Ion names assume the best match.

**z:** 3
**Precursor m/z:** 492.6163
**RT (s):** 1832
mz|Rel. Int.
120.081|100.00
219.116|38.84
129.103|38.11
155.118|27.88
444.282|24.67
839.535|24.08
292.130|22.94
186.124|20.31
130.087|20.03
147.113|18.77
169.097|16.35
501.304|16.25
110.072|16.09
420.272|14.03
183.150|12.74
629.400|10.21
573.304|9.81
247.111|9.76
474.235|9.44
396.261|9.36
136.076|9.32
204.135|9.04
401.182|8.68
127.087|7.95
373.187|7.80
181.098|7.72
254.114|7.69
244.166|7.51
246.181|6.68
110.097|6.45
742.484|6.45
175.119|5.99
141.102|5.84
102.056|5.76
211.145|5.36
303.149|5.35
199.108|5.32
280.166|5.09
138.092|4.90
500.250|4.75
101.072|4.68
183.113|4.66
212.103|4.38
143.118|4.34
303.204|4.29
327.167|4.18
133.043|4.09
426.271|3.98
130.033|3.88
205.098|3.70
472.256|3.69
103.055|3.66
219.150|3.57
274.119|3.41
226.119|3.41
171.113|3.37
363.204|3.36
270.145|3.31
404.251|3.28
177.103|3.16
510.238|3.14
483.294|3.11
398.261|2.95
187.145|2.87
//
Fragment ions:
y1 +K: 147.113
y2 +V: 246.181
y4 +PT: 444.282
y5 +K[Carbamidomethyl]: 629.400
y6 +L: 742.484
y7 +P: 839.535
y7++: 420.272
b2 +M[Oxidation]V: 247.111
y1-H2O: 129.103
y1-NH3: 130.087
y4-H2O: 426.271
b2-CH4SO: 183.113
b3-CH4SO: 270.145
b4-CH4SO: 327.167
b5-CH4SO: 474.235
b6-CH4SO: 573.304
a2: 219.116
int(PT-CO): 171.113
int(GF-CO): 177.103
int(PT-H2O): 181.098
int(PL-CO): 183.150
int(PT): 199.108
int(GF): 205.098
int(PL): 211.145
int(SGF-H2O): 274.119
int(SGF): 292.130
int(PLK[Carbamidomethyl]): 396.261
int(K[Carbamidomethyl]PTV): 483.294
imm. F: 120.081
Proposed sequence: M[Oxidation]VSGFVPLK[Carbamidomethyl]PTVK - 0.55

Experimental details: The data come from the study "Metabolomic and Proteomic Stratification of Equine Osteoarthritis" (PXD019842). The sample under study is from Equus caballus. Sample conditions: material: synovial fluid; extract: native (no depletion). Cleaved with trypsin. The peptides were measured on Q Exactive.